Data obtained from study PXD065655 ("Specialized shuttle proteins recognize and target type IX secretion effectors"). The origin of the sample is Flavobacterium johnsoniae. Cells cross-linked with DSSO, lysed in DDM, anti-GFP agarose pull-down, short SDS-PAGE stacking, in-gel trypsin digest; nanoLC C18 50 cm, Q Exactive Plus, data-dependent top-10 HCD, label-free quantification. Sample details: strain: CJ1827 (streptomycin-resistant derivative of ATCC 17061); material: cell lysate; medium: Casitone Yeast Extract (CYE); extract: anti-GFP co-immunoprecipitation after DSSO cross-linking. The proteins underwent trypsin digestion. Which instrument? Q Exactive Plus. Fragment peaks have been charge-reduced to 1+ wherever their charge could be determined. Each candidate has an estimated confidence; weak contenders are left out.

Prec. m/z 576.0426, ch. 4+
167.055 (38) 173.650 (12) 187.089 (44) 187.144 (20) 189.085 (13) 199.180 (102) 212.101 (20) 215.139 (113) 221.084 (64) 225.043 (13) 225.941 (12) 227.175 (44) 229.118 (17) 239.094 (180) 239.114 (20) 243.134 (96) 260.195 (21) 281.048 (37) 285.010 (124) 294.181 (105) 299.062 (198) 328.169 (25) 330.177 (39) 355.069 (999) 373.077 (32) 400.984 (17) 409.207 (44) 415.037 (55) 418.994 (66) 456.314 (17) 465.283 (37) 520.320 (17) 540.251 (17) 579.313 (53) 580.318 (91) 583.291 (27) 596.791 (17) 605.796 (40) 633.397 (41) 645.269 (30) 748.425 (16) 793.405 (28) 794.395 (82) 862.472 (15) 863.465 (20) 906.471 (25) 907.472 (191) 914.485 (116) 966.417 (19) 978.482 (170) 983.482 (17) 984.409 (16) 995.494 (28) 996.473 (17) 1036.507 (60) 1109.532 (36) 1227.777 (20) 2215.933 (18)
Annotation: y2 at 260.195 | y3++ at 187.144 | y4 at 520.320 | y5 at 633.397 | y6 at 748.425 | y7 at 863.465 | y8 at 978.482 | b2 at 227.175 | b4 at 465.283 | b9 at 995.494 | b10 at 1109.532 | b11++ at 605.796 | y4-CH4SO at 456.314 | y8-CH4SO at 914.485 | b6-NH3++ at 330.177 | b11-H2O++ at 596.791 | a2 at 199.180
Candidate: IITHPNFN(+0.98)GNTLDN(+0.98)DIM(+15.99)LIK
Assignment confidence: 85%
Not ruled out: IITHPN(+0.98)FNGNTLDN(+0.98)DIM(+15.99)LIK, 10%
Same sequence; the site is what is uncertain.
PTMs: deamidation on N8, deamidation on N14 and oxidation on M17 | Formula: C101H161N25O34S | Precursor mass error: +2.4 ppm | Matched intensity: 20% | Bonds covered: 12 of 19 | Protein: Trypsin (P00761)